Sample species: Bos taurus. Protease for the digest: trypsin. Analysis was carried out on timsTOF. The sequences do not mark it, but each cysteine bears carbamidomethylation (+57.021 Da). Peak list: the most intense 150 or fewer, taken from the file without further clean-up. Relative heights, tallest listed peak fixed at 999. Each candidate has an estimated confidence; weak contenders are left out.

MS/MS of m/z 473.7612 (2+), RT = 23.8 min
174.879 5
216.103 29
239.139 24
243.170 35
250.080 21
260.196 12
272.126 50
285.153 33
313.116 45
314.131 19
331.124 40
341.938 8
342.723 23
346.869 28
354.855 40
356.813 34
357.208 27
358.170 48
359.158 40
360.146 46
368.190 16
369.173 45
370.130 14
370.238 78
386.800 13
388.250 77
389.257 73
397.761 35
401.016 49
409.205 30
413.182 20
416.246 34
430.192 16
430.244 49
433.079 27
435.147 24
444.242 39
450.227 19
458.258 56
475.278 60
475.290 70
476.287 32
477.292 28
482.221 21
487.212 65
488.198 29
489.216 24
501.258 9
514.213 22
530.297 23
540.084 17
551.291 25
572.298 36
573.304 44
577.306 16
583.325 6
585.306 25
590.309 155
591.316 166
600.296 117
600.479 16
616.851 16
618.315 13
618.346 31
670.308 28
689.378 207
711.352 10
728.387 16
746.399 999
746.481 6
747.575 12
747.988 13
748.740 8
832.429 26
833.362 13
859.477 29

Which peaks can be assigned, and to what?
y2 +IK 260.196
y3 +Q 388.250
y5 +DS 590.309
y6 +V 689.378
y7 +G 746.399
y8 +L 859.477
y8^2 430.244
b4 357.208
y2-NH3 243.170
y4-NH3 458.258
y5-H2O 572.298
y7-H2O 728.387
b7-NH3 670.308
internal DSQ 331.124
internal VDSQ 430.192

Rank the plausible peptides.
{"SLGVDSQIK": "near certain, 99%"}

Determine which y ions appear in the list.
y2, y3, y5, y6, y7 and y8.

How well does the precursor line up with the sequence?
Calculated m/z 473.7638 implies an error of -5.6 ppm.

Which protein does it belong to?
Phospholipase A-2-activating protein (PLAA, A7Z055), residues 766 to 774.

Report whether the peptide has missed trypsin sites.
The peptide contains none.